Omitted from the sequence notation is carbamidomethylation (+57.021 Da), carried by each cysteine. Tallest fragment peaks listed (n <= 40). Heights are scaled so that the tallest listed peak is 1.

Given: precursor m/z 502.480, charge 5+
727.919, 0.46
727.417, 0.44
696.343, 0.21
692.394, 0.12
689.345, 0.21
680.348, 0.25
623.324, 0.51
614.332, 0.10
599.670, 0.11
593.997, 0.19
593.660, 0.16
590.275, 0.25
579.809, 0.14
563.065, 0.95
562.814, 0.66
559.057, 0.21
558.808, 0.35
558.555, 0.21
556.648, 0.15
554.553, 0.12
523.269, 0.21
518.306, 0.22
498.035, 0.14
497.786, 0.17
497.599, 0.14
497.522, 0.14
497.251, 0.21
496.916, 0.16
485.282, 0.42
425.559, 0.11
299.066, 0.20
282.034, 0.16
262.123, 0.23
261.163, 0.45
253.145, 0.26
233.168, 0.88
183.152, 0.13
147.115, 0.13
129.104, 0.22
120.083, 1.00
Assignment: LFPLNQQDVPDKFKYKADTLK (90%)
Elemental formula: C117H182N28O33
Monoisotopic mass: 2507.3424 Da
Intensity explained: 40%
Cleavages seen: 5 of 20
From protein: Translation initiation factor eIF2B subunit alpha (EIF2B1, Q14232)
Taxon: Homo sapiens
Precursor neutral mass: 2507.364 Da
Assignments:
120.083	Imm-F
129.104	y(1)-18
147.115	y(1)
233.168	a(2)
261.163	b(2)
485.282	y(12)^3+
518.306	y(13)^3+
556.648	y(14)^3+
696.343	int. PLNQQD
727.417	y(12)^2+
727.919	y(12)^2+ iso1

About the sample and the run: The sample under study is from Homo sapiens. Enzyme: trypsin. The fragments were produced by HCD.